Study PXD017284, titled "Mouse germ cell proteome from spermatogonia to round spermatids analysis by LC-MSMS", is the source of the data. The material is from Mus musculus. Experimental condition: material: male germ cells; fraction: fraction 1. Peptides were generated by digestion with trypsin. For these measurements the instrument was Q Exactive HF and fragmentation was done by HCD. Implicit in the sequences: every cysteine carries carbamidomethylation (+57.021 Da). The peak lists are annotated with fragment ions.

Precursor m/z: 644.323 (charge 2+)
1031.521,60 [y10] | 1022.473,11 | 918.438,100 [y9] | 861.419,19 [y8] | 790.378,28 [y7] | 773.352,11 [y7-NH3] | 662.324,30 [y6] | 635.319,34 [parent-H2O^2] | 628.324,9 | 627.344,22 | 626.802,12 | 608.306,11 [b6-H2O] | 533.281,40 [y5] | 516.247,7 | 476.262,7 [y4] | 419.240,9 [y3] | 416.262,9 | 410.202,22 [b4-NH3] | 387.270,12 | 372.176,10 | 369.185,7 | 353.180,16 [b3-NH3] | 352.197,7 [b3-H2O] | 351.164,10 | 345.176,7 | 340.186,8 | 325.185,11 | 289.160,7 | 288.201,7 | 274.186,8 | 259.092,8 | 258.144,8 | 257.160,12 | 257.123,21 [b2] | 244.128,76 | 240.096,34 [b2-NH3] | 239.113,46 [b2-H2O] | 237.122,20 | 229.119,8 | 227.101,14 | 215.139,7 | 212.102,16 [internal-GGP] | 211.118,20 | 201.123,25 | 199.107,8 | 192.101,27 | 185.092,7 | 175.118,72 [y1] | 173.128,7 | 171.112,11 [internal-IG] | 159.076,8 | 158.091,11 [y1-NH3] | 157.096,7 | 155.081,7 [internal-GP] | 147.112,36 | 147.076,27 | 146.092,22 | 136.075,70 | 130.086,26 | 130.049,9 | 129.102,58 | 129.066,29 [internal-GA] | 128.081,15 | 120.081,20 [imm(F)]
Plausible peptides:
* QQIGAQEGGPFR (confident, 99%)
PTMs: none
Monoisotopic mass: 1286.6367 Da
Explained intensity: 49%
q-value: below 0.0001
Taxon: Mus musculus
Observed mass: 1286.631 Da
Order not fixed by the main ion series: P10-F11